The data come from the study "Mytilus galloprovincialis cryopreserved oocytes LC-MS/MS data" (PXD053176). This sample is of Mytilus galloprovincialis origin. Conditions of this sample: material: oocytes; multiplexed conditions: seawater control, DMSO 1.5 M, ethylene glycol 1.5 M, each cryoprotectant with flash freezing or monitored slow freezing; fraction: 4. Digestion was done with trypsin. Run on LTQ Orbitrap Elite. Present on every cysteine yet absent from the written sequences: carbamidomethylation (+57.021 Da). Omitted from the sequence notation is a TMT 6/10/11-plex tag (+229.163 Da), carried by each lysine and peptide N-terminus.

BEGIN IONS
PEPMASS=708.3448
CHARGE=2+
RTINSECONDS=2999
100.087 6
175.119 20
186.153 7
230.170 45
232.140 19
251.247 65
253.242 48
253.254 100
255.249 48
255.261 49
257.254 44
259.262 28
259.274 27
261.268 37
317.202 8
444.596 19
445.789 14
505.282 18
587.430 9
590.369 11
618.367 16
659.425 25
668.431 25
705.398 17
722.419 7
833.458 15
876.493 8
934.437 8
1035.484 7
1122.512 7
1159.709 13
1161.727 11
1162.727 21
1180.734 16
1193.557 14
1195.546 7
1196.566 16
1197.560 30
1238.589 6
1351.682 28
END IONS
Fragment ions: y1+ +R 175.12, b1+ +S 317.20, b3+ +TS 505.28, b4+ +I 618.37, b5+ +S 705.40, b6+ +Q 833.46, y8-CH4SO+ 934.44, y9-CH4SO+ 1035.48, a4+ 590.37, cleaved tag 230.17
Rank 1: STSISQCTM[+15.9949]R - 90%
Elemental formula: C52[13C]4H99N16[15N]O21S2
Theoretical neutral mass: 1414.6747 Da
Cleavages seen: 6 of 9
Precursor neutral mass: 1414.675 Da
Residues the ladder does not order: T2-S3, C7-M9